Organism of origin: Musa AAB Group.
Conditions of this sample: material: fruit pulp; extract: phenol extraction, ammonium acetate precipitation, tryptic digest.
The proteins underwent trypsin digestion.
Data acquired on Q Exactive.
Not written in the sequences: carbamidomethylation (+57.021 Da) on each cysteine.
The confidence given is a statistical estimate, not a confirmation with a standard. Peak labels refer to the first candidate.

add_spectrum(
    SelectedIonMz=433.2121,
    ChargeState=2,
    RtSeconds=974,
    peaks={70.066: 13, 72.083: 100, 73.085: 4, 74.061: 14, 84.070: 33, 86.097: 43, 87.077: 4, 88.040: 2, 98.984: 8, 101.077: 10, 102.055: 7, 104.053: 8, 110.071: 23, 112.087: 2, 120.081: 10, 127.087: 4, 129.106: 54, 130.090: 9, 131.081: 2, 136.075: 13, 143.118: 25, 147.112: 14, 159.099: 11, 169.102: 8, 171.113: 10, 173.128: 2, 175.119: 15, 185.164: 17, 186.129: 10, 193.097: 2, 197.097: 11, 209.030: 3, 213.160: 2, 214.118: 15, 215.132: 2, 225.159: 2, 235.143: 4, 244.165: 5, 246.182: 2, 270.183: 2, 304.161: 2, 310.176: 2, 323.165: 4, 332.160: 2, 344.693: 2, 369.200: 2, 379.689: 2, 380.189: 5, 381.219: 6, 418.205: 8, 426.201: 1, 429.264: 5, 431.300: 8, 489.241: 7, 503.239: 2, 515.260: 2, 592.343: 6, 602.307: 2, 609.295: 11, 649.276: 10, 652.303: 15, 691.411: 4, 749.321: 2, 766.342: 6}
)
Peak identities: 175.119 (y1), 304.161 (y2), 418.205 (y3), 489.241 (y4), 652.303 (y5), 766.342 (y6), 214.118 (b2), 749.321 (y6-NH3), 102.055 (E immonium), 112.087 (R-NH3 immonium), 136.075 (Y immonium)
First choice: VNYANER [secure, 99%]
PTMs: none | Chemical formula: C36H56N12O13 | Monoisotopic mass: 864.4090 Da | Precursor error: +0.8 ppm | Precursor neutral mass: 864.410 Da | Stretches of unproven order: none